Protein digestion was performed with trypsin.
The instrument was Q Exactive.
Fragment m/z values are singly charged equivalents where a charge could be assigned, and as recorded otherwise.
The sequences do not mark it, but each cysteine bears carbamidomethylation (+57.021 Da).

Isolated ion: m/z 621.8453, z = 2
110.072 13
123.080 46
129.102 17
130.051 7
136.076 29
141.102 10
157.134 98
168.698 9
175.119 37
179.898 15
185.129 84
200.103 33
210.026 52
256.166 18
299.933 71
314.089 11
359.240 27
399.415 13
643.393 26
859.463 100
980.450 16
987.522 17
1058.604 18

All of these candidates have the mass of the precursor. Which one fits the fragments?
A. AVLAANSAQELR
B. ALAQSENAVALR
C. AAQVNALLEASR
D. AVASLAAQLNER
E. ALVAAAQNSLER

The peptide is ALAQSENAVALR (B). Ion types: b and y; matched: 1 for A, 7 for B, 1 for C, 1 for D and 2 for E.

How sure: 99%
Fragment ions:
859.463: y(8)
157.134: a(2)
185.129: b(2)
175.119: y(1)
200.103: internal-AQ
359.240: y(3)
643.393: y(6)
256.166: b(3)
987.522: y(9)